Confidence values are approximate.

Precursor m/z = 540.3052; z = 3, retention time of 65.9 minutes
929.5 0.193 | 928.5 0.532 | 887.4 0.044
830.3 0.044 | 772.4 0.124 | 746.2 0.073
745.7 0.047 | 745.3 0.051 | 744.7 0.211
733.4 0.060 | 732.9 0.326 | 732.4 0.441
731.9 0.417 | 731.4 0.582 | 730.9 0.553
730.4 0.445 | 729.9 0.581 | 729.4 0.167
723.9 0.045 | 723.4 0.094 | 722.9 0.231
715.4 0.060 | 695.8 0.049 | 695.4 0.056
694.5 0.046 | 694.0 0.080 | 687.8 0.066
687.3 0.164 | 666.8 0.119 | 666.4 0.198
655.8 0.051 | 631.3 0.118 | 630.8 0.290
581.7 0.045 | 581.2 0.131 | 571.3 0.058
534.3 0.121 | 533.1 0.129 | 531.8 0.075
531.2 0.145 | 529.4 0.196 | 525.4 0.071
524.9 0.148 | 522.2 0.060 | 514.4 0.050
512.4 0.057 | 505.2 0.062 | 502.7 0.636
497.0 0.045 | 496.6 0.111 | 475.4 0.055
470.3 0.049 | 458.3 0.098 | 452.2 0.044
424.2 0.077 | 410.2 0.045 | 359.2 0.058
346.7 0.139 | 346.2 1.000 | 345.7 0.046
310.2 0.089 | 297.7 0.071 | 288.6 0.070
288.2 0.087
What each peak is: y3 +IAR (359.2), y4 +V (458.3), y5 +A (529.4), y6 +W (715.4), y7 +G (772.4), y9 +GV (928.5), y10 2+ +D (522.2), b3 2+ +[+304.2071]-RDD (346.2), b8 2+ (581.2), b9 2+ +V (630.8), b10 2+ +I (687.3), b11 2+ +A (722.9), b4-H2O (730.4), b4-NH3 (731.4), y9 13C (929.5)
Likeliest peptide: [+304.2071]-RDDGVGWAVIAR
Assignment confidence: 0.99
Other possibilities: none close
Mods: a TMTpro tag on the N-terminus; Calculated monoisotopic mass: 1617.8912 Da; Mass error: +1.6 ppm; Cleavages seen: 9 of 11; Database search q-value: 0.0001; Taxon: Streptomyces formicae; Precursor neutral mass: 1617.894 Da; Order not fixed by the main ion series: R1-D2, G4-V5

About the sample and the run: Material from Streptomyces formicae was analysed. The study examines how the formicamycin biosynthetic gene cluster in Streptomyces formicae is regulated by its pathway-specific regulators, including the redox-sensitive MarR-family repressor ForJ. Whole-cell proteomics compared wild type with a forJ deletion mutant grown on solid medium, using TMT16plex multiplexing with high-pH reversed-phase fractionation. Sample conditions: material: whole-cell biomass; medium: SFM agar; time: 5 days growth. The digesting enzyme was trypsin. For these measurements the instrument was Orbitrap Eclipse and fragmentation was done by CID. Expect fragment mass errors of up to 0.5 m/z.